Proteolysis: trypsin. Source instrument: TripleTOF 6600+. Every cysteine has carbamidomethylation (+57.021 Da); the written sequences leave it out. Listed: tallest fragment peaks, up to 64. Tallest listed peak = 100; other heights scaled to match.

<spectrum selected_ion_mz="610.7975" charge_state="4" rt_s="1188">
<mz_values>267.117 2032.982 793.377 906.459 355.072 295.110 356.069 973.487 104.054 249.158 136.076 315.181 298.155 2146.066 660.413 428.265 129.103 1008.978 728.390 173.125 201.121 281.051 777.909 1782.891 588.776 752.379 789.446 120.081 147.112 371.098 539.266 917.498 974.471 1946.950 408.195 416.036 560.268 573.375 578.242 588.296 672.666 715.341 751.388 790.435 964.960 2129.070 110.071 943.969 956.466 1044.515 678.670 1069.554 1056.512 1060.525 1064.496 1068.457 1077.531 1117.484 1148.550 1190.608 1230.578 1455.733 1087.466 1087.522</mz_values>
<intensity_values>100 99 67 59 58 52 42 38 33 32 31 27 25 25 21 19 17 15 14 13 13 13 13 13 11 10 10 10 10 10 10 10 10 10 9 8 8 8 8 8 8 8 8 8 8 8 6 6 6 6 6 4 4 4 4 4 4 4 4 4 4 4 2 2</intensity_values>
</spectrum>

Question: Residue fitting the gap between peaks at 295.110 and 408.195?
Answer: The peaks are 113.085 apart, matching leucine or isoleucine (L/I) with residue mass 113.084.

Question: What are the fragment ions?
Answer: 147.112 is y1, 573.375 is y5, 660.413 is y6, 789.446 is y7, 917.498 is y8, 1077.531 is y9, 539.266 is y9 2+, 1190.608 is y10, 1455.733 is y12, 777.909 is y13 2+, 1782.891 is y15, 973.487 is y16 2+, 2032.982 is y17, 2146.066 is y18, 295.110 is b2, 408.195 is b3, 129.103 is y1-H2O, 964.960 is y16-NH3 2+, 2129.070 is y18-NH3, 267.117 is a2, 201.121 is IS internal, 104.054 is M immonium, 110.071 is H immonium, 136.076 is Y immonium

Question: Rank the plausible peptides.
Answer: MYISYNNVHQLCQESANKIK (confidence 0.99)

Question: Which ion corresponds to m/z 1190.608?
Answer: The peak at m/z 1190.608 comes from y10, that is, the last 10 residues (LCQESANKIK), charge 1+.

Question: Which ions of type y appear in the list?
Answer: y1, y5, y6, y7, y8, y9, y10, y12, y13, y15, y16, y17 and y18.

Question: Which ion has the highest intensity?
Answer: m/z 267.117 is identified as a2, representing the first 2 residues (MY), charge 1+, minus CO.